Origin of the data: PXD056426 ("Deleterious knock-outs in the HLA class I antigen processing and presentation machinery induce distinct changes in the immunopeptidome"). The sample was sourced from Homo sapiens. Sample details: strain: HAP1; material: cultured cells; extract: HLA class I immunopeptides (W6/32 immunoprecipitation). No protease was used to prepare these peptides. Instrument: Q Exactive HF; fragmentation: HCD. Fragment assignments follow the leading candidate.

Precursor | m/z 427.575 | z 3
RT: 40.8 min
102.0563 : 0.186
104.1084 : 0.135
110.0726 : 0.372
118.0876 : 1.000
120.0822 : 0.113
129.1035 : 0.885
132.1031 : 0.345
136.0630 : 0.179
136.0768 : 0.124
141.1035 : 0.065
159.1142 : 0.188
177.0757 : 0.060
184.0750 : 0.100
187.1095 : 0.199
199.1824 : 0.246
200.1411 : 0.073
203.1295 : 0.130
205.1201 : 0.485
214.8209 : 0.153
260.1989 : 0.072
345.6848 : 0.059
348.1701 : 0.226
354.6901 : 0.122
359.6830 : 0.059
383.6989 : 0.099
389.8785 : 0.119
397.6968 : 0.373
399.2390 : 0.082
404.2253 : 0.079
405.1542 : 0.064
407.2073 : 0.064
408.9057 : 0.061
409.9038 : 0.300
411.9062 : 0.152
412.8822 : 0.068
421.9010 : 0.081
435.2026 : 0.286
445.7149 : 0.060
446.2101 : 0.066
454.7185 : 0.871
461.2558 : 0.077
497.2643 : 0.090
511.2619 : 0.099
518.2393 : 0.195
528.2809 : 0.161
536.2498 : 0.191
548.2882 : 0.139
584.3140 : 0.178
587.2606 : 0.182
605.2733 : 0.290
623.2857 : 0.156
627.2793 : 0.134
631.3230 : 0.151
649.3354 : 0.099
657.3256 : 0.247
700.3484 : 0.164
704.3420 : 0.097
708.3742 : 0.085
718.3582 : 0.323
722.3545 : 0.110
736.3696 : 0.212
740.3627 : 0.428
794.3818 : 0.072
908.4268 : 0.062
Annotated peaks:
ion	m/z
b7++	454.7185
b6++	397.6968
y1	132.1031
a1	102.0563
b5	631.3230
immonium Y	136.0768
b8++	511.2619
prec-NH3+++	421.9010
y2	260.1989
b6	794.3818
b7-NH3++	446.2101
b7	908.4268
b7-H2O++	445.7149
Top candidate: EIMEKYNIKL, probability 65%; alternatively QHLEDLERKI, probability 10%
Another sequence also explains some of the peaks.
Precursor neutral mass: 1279.703 Da